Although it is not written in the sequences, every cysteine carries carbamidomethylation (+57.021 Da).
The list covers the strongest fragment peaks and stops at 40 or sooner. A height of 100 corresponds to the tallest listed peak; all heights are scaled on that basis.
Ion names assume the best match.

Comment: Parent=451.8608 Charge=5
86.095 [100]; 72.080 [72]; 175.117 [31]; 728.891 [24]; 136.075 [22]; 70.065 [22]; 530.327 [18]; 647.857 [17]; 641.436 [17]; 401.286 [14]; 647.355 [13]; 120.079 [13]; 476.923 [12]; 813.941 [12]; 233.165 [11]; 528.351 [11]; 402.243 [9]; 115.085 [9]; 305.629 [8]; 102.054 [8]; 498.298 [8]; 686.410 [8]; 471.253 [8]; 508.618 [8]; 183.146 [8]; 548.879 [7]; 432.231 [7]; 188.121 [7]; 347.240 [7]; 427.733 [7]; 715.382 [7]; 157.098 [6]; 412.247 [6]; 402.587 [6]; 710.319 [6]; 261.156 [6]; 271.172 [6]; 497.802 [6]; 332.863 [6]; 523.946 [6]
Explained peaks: y1 +R = 175.117; y3 +IL = 401.286; y4 +E = 530.327; y6 +GV = 686.410; b2 +VG = 157.098; b13 2+ = 647.355; b14 2+ +Y = 728.891; b15 3+ +L = 523.946; b16 2+ +G = 813.941; y2-NH3 = 271.172; immonium P = 70.065; immonium V = 72.080; immonium L/I = 86.095; immonium E = 102.054; immonium Y = 136.075; b13 2+ M+1 = 647.857
Possible peptides:
  VGKPHVAVHGPVDYLGVEILR: high, 90%
Mods: none | Molecular formula: C104H167N29O27 | Theoretical neutral mass: 2254.2586 Da | Bonds covered: 8 of 20 | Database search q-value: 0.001 | Protein: dihydroneopterin aldolase (L484_016900, W9RVJ2) | Position in protein: 64-84 | Measured neutral mass: 2254.268 Da

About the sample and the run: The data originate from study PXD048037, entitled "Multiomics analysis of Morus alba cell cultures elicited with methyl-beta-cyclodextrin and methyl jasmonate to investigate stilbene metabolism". The origin of the sample is Morus alba. Sample conditions: material: suspension culture cells; extract: total protein, phenol extraction, tryptic digest. Protein digestion was performed with trypsin. Fragment spectra were generated by CID and measured on 6550 iFunnel Q-TOF LC/MS.